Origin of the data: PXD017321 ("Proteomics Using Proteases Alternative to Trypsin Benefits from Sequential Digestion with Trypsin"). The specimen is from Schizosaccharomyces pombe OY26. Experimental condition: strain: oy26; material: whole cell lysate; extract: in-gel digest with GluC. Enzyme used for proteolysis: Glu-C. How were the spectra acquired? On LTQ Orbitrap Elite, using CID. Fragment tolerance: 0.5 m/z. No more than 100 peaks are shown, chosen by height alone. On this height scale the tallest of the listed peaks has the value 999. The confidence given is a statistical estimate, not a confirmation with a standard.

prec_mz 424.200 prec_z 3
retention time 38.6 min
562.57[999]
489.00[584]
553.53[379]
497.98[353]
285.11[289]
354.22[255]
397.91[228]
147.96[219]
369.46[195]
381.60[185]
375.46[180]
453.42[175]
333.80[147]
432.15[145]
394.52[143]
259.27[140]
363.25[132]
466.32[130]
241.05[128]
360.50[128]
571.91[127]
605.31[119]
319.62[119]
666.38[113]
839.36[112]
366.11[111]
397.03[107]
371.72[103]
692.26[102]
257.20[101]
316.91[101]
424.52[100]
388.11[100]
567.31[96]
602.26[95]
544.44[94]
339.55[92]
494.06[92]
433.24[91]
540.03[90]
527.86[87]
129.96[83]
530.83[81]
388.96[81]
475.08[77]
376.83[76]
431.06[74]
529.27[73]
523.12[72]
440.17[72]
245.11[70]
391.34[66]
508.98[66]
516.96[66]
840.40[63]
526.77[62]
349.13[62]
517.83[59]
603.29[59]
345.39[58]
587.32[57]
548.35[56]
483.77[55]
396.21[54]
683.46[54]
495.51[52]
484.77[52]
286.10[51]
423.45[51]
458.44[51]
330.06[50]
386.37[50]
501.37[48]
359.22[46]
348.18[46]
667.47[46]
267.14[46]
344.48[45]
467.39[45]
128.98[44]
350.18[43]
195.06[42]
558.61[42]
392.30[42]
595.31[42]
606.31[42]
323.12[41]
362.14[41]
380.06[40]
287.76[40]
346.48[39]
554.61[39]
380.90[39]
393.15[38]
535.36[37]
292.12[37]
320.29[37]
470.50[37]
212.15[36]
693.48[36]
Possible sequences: {"HFFPHKAEEE": "very high, 99%"}
Matched intensity: 43% | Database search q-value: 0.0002 | Protein match: Protein phosphatase 2C homolog 3 (ptc3, Q09173) | Residues: 378-387 | Neutral mass: 1269.578 Da | Order not shown by the fragments: A7-E8
Ions assigned: 147.96 y1, 257.20 a2, 267.14 b2-H2O, 285.11 b2, 333.80 b5^2, 371.72 y6^2, 388.11 y3-H2O, 397.91 b6^2, 432.15 b3, 489.00 b8-H2O^2, 494.06 y8^2, 497.98 b8^2, 529.27 b4, 553.53 b9-H2O^2, 562.57 b9^2, 567.31 y9^2, 605.31 y5, 606.31 y5+i, 666.38 b5, 667.47 b5+i, 839.36 y7, 840.40 y7+i